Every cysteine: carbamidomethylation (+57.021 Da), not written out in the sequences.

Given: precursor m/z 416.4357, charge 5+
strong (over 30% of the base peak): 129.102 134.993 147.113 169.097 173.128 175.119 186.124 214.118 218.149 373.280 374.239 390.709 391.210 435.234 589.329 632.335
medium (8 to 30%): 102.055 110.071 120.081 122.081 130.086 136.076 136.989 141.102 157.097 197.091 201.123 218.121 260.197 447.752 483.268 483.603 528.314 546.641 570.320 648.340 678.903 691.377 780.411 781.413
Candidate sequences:
1. VNVGAGSHPNKVKVYGPGVAK	99%
Modified residues: none | Share of listed intensity explained: 45% | Bonds covered: 10 of 20 | Source protein: Filamin-A (FLNA, P21333) | Location: 761-781
Interpreted peaks: 110.071 -> Imm-H | 129.102 -> y1-H2O | 130.086 -> y1-NH3 | 136.076 -> Imm-Y | 147.113 -> y1 | 186.124 -> a2 | 197.091 -> b2-NH3 | 201.123 -> y2-NH3 | 214.118 -> b2 | 218.149 -> y2 | 374.239 -> y4 | 528.314 -> y6 | 546.641 -> y16(3+) | 570.320 -> y17(3+) | 589.329 -> y18(3+) | 678.903 -> y13(2+) | 691.377 -> y7

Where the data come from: The analysed material came from Homo sapiens. Sample conditions: run type: fraction series; material: ureter tissue; clinical group: healthy; extract: whole tissue protein extract, OFFGel isoelectric focusing prefractionation, tryptic digest; method: Q Exactive, 120 min reversed-phase gradient, DDA; fraction: OFFGel fraction 5. Digestion: trypsin. Dissociation method: HCD.